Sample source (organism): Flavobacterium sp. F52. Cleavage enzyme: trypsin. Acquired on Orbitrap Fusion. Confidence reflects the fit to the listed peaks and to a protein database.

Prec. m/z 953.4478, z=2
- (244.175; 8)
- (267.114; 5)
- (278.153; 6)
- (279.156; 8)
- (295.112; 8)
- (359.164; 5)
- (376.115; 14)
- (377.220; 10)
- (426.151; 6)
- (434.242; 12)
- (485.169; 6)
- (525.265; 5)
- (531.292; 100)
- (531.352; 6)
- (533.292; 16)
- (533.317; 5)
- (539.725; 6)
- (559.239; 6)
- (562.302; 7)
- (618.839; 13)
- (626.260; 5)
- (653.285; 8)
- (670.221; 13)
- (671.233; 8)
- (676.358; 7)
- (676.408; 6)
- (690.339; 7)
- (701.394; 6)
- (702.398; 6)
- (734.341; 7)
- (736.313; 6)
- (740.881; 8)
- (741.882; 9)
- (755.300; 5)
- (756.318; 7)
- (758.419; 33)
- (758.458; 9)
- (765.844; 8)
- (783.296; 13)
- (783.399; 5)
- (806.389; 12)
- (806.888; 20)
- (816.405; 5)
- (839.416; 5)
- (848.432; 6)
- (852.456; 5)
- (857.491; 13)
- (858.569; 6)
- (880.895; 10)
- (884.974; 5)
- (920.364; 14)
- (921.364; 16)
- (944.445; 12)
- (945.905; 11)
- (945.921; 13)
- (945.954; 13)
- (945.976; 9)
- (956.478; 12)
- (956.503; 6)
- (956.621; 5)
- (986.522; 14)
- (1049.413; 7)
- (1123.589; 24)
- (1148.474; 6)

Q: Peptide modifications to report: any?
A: No reportable modification.

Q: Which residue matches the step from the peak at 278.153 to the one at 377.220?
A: Peak-to-peak difference 99.067; matches valine (V), residue mass 99.068.

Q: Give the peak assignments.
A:
ion	m/z
y2 +MK	278.15
y3 +V	377.22
y4 +G	434.24
y5 +P	531.29
y7 +GI	701.39
y8 +G	758.42
y9 +V	857.49
y10 +E	986.52
y11 +H	1123.59
y11++	562.30
y12++ +I	618.84
y13++ +D	676.36
y14++ +E	740.88
y15++ +M	806.39
b2 +YM	295.11
b3 +M	426.15
b5 +ED	670.22
b6 +I	783.30
b7 +H	920.36
b8 +E	1049.41
b9 +V	1148.47
a2	267.11
precursor-H2O++	944.45
int. MED	376.12
y15++ iso1	806.89
b7 iso1	921.36

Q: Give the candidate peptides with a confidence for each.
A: YMMEDIHEVGGIPGVMK (confidence 99%)

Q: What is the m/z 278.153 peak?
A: The m/z 278.153 peak is y2, meaning the last 2 residues (MK), charge 1+.

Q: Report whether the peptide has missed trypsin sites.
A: Zero.

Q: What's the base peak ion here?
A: m/z 531.292 is assigned as y5, that is, the last 5 residues (PGVMK), charge 1+.